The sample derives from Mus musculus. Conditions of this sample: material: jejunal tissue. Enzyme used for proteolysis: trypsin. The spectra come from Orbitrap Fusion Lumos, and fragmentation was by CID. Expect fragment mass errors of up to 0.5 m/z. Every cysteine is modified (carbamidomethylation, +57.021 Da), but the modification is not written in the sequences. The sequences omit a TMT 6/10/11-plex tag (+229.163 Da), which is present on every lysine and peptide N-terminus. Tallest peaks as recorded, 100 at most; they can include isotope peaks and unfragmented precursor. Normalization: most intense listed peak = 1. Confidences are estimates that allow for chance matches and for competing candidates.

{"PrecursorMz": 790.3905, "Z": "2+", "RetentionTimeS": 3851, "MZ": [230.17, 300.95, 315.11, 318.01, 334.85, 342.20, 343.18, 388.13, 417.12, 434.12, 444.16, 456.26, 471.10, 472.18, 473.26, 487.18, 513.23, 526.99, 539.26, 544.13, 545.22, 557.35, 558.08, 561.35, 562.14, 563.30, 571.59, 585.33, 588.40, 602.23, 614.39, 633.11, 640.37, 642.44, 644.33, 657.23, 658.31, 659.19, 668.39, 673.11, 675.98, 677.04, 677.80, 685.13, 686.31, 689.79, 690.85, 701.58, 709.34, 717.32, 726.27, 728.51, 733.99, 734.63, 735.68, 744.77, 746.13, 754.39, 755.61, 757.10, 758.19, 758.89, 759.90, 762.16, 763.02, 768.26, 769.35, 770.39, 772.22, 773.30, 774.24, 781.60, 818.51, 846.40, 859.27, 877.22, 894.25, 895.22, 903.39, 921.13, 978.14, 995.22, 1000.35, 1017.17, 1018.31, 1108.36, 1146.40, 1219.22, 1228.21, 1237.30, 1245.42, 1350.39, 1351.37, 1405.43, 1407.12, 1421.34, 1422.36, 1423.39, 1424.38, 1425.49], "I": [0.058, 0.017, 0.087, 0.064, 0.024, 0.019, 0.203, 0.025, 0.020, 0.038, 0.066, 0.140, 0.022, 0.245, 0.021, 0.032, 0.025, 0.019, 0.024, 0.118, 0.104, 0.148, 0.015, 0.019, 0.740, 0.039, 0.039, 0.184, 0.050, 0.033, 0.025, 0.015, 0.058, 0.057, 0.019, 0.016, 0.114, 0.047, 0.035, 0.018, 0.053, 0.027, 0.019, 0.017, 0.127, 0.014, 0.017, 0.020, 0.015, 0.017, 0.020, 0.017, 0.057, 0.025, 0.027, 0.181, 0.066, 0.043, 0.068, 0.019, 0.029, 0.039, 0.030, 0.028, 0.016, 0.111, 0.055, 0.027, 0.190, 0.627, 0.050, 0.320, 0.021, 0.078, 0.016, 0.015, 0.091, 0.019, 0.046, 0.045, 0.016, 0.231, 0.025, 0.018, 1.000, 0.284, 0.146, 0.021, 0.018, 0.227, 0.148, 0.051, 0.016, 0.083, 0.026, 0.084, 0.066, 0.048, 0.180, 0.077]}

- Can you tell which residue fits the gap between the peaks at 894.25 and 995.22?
  Difference 100.97, in line with threonine (T) (residue mass 101.05).

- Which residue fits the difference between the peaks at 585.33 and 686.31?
  The gap comes to 100.98. The residue that fits is threonine (T), residue mass 101.05.

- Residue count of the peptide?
  Residue count: 11.

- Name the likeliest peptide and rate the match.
  LELTCGDQVCR (confidence 0.99)

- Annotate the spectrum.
  - a1, 315.11
- y2-NH3, 318.01
- b1, 343.18
- y3, 434.12
- a2, 444.16
- b2, 472.18
- b2 isotope, 473.26
- y4-H2O, 544.13
- a3, 557.35
- y4, 562.14
- y4 isotope, 563.30
- b3, 585.33
- a4, 658.31
- b4-H2O, 668.39
- b4, 686.31
- prec-H2O(2+), 781.60
- b5, 846.40
- y7, 894.25
- y7 isotope, 895.22
- b6, 903.39
- y8, 995.22
- b7-H2O, 1000.35
- b7, 1018.31
- y9, 1108.36
- b8, 1146.40
- y10, 1237.30
- b9, 1245.42
- b10, 1405.43

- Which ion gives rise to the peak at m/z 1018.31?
  m/z 1018.31: b7, the first 7 residues (LELTCGD), charge 1+.

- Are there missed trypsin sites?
  No missed cleavages.

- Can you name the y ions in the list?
  y3, y4, y7, y8, y9 and y10.

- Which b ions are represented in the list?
  b1, b2, b3, b4, b5, b6, b7, b8, b9 and b10.